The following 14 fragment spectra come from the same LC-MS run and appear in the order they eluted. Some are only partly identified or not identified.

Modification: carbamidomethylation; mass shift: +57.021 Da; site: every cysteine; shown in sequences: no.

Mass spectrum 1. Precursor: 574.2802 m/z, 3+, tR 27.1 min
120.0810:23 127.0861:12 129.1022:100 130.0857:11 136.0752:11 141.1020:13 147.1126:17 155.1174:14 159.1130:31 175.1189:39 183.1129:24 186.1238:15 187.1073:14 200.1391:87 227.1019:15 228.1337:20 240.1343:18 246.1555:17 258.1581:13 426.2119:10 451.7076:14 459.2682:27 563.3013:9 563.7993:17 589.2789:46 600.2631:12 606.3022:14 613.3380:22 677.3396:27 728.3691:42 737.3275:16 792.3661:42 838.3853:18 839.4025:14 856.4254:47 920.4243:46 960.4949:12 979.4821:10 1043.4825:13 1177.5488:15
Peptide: EKWVPEITHHCQR via the M+1 peak
Conf.: 85%
Lower-ranked matches: none of these (15%)
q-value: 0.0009
Observed mass: 1719.819 Da (M+1 peak)
Peak identities: 175.1189 -> y1, 600.2631 -> y4, 737.3275 -> y5, 838.3853 -> y6, 1177.5488 -> y9, 589.2789 -> y9^2, 240.1343 -> b2-H2O, 426.2119 -> b3-H2O

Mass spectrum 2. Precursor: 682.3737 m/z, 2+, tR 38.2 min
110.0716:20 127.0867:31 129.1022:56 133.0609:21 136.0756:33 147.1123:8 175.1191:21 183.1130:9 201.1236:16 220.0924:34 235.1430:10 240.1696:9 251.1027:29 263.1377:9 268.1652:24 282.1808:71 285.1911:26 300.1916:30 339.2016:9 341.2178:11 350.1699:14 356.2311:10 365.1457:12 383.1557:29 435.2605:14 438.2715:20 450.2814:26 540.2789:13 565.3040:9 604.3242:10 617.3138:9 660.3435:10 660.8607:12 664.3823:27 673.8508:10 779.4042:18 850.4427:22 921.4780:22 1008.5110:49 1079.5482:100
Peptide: (+43.01)-IKASAADVDKFR
Conf.: 50%
Lower-ranked matches: IK(+43.01)ASAADVDKFR (30%); none of these (20%)
These differ only in where the modification sits.
Observed mass: 1362.733 Da
Peak identities for the first candidate: 175.1191 -> y1, 450.2814 -> y3, 565.3040 -> y4, 664.3823 -> y5, 779.4042 -> y6, 850.4427 -> y7, 921.4780 -> y8, 1008.5110 -> y9, 1079.5482 -> y10, 540.2789 -> y10^2, 604.3242 -> y11^2, 285.1911 -> b2, 356.2311 -> b3, 268.1652 -> b2-NH3, 339.2016 -> b3-NH3, 129.1022 -> a1, 673.8508 -> precursor-NH3^2

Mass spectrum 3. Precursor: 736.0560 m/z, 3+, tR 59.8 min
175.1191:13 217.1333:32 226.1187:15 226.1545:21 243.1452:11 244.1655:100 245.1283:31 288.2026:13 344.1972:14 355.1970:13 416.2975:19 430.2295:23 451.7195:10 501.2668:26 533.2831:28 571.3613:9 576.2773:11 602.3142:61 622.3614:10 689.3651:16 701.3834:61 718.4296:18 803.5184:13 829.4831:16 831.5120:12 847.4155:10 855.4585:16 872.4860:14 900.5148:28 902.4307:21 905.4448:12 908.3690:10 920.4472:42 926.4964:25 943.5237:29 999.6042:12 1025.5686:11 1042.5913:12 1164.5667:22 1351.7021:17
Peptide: FADKNISGSPFVAK(+43.01)VTAGEPK
Conf.: 90%
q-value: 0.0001
Observed mass: 2205.146 Da
Peak identities: 244.1655 -> y2, 430.2295 -> y4, 501.2668 -> y5, 602.3142 -> y6, 701.3834 -> y7, 872.4860 -> y8, 943.5237 -> y9, 1042.5913 -> y10, 576.2773 -> b5, 689.3651 -> b6, 920.4472 -> b9, 1164.5667 -> b11, 226.1545 -> y2-H2O, 355.1970 -> y3-H2O, 855.4585 -> y8-NH3, 926.4964 -> y9-NH3, 1025.5686 -> y10-NH3, 902.4307 -> b9-H2O, 451.7195 -> b9-H2O^2, 217.1333 -> int. PF-CO, 243.1452 -> int. KN, 245.1283 -> int. PF, 344.1972 -> int. PFV

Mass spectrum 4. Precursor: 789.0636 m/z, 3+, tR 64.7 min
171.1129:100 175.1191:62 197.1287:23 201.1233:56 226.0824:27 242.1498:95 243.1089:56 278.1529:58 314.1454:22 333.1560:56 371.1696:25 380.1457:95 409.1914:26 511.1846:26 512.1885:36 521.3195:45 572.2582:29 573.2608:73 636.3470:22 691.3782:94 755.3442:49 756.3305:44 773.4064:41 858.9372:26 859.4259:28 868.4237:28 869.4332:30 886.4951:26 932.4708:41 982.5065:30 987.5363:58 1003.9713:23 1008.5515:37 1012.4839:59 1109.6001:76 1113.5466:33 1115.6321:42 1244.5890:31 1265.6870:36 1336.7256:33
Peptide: GLAVCFDEEEVKTLHDAFKR via the M+1 peak
Conf.: 99%
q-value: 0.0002
Observed mass: 2364.169 Da (M+1 peak)
Peak identities: 175.1191 -> y1, 521.3195 -> y4, 636.3470 -> y5, 773.4064 -> y6, 886.4951 -> y7, 987.5363 -> y8, 1115.6321 -> y9, 858.9372 -> y14^2, 932.4708 -> y15^2, 1012.4839 -> y16^2, 171.1129 -> b2, 242.1498 -> b3, 1003.9713 -> y16-NH3^2

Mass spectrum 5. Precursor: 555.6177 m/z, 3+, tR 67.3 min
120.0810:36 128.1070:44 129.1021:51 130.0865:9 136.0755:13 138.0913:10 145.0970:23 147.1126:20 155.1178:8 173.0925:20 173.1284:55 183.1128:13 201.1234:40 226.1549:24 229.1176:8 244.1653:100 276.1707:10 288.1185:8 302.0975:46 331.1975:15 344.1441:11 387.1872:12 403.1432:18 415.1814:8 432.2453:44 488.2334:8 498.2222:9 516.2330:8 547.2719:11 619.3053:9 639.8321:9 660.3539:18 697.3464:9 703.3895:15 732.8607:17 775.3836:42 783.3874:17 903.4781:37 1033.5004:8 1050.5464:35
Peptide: VTADDLFKDIDTSPK
Conf.: 75%
Lower-ranked matches: none of these (25%)
Observed mass: 1663.831 Da
Peak identities: 147.1126 -> y1, 244.1653 -> y2, 331.1975 -> y3, 432.2453 -> y4, 547.2719 -> y5, 660.3539 -> y6, 775.3836 -> y7, 903.4781 -> y8, 1050.5464 -> y9, 639.8321 -> y11^2, 697.3464 -> y12^2, 732.8607 -> y13^2, 783.3874 -> y14^2, 201.1234 -> b2, 387.1872 -> b4, 129.1021 -> y1-H2O, 130.0865 -> y1-NH3, 226.1549 -> y2-H2O, 183.1128 -> b2-H2O, 173.1284 -> a2, 145.0970 -> int. TA-CO, 173.0925 -> int. TA, 229.1176 -> int. DL, 276.1707 -> int. FK, 288.1185 -> int. TAD, 302.0975 -> int. ADD, 344.1441 -> int. DDL, 403.1432 -> int. TADD, 415.1814 -> int. ADDL, 120.0810 -> imm(F)

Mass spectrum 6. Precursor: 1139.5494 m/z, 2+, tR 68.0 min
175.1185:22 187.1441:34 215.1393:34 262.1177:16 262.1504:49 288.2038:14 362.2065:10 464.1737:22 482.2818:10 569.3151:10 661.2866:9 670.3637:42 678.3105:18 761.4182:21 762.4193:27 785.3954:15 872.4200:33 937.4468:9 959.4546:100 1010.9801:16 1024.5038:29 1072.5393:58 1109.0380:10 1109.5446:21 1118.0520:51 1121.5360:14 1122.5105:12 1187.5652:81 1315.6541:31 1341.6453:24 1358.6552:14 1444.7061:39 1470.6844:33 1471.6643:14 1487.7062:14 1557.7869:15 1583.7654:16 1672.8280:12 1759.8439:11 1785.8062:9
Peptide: no confident match
Observed mass: 2277.084 Da

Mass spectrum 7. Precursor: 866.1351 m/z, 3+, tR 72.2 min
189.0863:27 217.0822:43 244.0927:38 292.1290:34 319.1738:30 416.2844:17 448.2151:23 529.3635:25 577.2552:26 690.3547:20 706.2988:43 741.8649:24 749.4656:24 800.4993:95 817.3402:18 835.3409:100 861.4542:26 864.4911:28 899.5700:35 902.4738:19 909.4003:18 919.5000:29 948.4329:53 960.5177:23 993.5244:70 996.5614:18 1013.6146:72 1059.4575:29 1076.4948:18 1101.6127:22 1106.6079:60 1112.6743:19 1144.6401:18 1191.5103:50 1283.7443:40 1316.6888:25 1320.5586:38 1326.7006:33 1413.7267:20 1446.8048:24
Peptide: SGFTPLHIASHYGNVNVGTLLIQR via the M+2 peak
Conf.: 90%
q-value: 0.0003
Observed mass: 2595.383 Da (M+2 peak)
Peak identities: 800.4993 -> y7, 899.5700 -> y8, 1013.6146 -> y9, 1112.6743 -> y10, 1283.7443 -> y12, 1446.8048 -> y13, 1101.6127 -> y20^2, 292.1290 -> b3, 741.8649 -> b14^2, 919.5000 -> y17-NH3^2, 993.5244 -> b10-H2O

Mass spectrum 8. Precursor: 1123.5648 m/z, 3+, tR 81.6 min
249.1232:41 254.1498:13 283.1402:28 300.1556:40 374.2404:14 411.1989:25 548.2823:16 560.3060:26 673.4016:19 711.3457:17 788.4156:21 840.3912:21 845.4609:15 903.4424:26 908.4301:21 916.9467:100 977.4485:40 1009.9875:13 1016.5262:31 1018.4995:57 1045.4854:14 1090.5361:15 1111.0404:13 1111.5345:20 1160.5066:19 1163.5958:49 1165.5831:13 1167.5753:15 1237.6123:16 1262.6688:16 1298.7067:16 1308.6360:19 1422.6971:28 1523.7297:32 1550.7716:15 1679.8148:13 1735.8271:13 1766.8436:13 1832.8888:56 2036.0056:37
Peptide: TFLSGSLQEALGQPATSGVSQAFIHEYTNWK via the M+1 peak
Conf.: 90%
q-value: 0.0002
Observed mass: 3367.673 Da (M+1 peak)
Peak identities: 548.2823 -> y4, 711.3457 -> y5, 840.3912 -> y6, 977.4485 -> y7, 1090.5361 -> y8, 1237.6123 -> y9, 1308.6360 -> y10, 1523.7297 -> y12, 1679.8148 -> y14, 1766.8436 -> y15, 2036.0056 -> y18, 1018.4995 -> y18^2, 1111.0404 -> y20^2, 1167.5753 -> y21^2, 249.1232 -> b2, 1009.9875 -> y18-NH3^2, 1422.6971 -> y26-H2O^2, 283.1402 -> int. GQP, 1111.5345 -> y20^2+i

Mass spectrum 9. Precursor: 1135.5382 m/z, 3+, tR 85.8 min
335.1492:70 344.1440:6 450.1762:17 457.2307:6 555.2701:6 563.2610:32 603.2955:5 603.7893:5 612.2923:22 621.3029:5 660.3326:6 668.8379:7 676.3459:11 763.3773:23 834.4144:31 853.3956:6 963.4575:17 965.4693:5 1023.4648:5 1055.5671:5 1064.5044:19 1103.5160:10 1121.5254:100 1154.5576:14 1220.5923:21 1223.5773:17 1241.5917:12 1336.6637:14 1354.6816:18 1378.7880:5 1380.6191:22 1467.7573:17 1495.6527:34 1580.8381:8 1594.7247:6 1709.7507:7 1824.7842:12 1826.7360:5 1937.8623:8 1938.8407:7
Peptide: no reliable match
Observed mass: 3403.593 Da

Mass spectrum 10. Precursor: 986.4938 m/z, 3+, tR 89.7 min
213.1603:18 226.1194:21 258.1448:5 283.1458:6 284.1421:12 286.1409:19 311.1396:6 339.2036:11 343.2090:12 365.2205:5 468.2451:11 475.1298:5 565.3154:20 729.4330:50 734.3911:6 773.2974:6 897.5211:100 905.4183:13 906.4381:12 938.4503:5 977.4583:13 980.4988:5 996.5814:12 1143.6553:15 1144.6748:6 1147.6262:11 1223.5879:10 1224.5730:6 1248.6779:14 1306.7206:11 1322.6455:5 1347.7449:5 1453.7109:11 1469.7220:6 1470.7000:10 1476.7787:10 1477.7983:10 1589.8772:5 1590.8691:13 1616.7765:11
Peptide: IVTSSYTDLQDYTYYFVPAPWLSVK via the M+1 peak
Conf.: 90%
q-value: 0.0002
Observed mass: 2956.460 Da (M+1 peak)
Peak identities: 729.4330 -> y6, 365.2205 -> y6^2, 897.5211 -> y8, 996.5814 -> y9, 1143.6553 -> y10, 1306.7206 -> y11, 213.1603 -> b2, 980.4988 -> b9, 1223.5879 -> b11, 283.1458 -> int. YF-CO, 284.1421 -> int. PW, 311.1396 -> int. YF, 565.3154 -> int. PAPWL

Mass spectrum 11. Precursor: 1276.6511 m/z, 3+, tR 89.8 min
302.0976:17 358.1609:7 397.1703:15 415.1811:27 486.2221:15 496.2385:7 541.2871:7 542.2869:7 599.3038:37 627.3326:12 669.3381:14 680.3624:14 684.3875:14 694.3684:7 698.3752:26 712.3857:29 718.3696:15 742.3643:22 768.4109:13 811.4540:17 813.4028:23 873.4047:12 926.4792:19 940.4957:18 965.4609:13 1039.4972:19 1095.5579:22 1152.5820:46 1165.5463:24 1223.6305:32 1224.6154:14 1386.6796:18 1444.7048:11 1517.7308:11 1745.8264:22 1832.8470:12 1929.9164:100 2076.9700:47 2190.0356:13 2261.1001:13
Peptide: AILDEGILDPDTTVLAIFPSPMMYAGPTEVQWHAK via the M+1 peak
Conf.: 99%
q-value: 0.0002
Observed mass: 3826.931 Da (M+1 peak)
Peak identities: 541.2871 -> y4, 669.3381 -> y5, 768.4109 -> y6, 1095.5579 -> y9, 1223.6305 -> y11, 1386.6796 -> y12, 1517.7308 -> y13, 1745.8264 -> y15, 873.4047 -> y15^2, 1832.8470 -> y16, 1929.9164 -> y17, 965.4609 -> y17^2, 2076.9700 -> y18, 2190.0356 -> y19, 2261.1001 -> y20, 542.2869 -> b5, 599.3038 -> b6, 712.3857 -> b7, 940.4957 -> b9, 1152.5820 -> b11, 694.3684 -> b7-H2O, 302.0976 -> int. DEG, 358.1609 -> int. LDE, 415.1811 -> int. LDEG, 627.3326 -> int. PDTTVL

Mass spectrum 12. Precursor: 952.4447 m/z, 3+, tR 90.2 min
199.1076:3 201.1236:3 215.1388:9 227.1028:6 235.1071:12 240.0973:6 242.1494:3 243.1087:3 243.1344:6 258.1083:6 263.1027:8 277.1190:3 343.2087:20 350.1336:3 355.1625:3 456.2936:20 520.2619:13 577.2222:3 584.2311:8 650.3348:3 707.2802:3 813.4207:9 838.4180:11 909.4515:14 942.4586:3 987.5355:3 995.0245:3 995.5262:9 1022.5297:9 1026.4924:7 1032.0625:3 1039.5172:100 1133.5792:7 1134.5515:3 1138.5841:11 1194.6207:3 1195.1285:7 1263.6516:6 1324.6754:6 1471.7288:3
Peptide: DFSWSPSDNYLAFWVPEQNDIPAR via the M+1 peak
Conf.: 85%
Lower-ranked matches: none of these (15%)
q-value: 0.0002
Observed mass: 2854.312 Da (M+1 peak)
Peak identities: 343.2087 -> y3, 456.2936 -> y4, 813.4207 -> y7, 942.4586 -> y8, 1039.5172 -> y9, 520.2619 -> y9^2, 1138.5841 -> y10, 1324.6754 -> y11, 1471.7288 -> y12, 263.1027 -> b2, 350.1336 -> b3, 235.1071 -> a2, 199.1076 -> int. PE-CO, 227.1028 -> int. PE, 240.0973 -> int. EQ-H2O, 243.1087 -> int. QN, 258.1083 -> int. EQ, 355.1625 -> int. PEQ, 577.2222 -> int. PSDNY, 584.2311 -> int. PEQND

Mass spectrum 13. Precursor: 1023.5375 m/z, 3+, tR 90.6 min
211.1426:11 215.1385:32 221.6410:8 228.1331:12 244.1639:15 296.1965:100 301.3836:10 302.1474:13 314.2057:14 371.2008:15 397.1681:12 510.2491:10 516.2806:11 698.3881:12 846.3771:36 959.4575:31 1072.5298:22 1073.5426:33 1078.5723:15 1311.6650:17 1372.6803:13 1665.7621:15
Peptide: LTVMPGFITSILQYESNVLLSCDISHK via the M+3 peak
Conf.: 75%
Lower-ranked matches: LTVMPGFITSILQYESN(+0.98)VLLSCDISHK via the M+2 peak (5%); none of these (20%)
Deamidation and a 13C precursor both add about 1 Da.
Observed mass: 3067.591 Da (M+3 peak)
Peak identities for the first candidate: 371.2008 -> y3, 846.3771 -> y7, 959.4575 -> y8, 1072.5298 -> y9, 1372.6803 -> y12, 215.1385 -> b2, 314.2057 -> b3, 296.1965 -> b3-H2O, 302.1474 -> int. PGF, 516.2806 -> int. PGFIT, 1073.5426 -> y9+i

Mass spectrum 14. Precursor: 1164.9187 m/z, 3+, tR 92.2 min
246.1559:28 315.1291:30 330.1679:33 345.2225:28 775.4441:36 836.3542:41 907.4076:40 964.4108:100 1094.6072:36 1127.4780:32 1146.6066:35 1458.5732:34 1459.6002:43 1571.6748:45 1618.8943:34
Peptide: ILGVHFIGSVAGELINEAVLAMEYGASCEDVAR via the M+2 peak
Conf.: 85%
Lower-ranked matches: ILGVHFIGSVAGELIN(+0.98)EAVLAMEYGASCEDVAR via the M+1 peak (5%)
Deamidation and a 13C precursor both add about 1 Da.
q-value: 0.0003
Observed mass: 3491.734 Da (M+2 peak)
Peak identities for the first candidate: 246.1559 -> y2, 345.2225 -> y3, 836.3542 -> y7, 964.4108 -> y9, 1127.4780 -> y10, 1458.5732 -> y13, 1571.6748 -> y14, 315.1291 -> int. NEA

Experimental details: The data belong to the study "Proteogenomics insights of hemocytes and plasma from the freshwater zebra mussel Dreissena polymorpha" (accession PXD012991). The sample under study is from Dreissena polymorpha. The digest was prepared with trypsin. These spectra were measured on Q Exactive.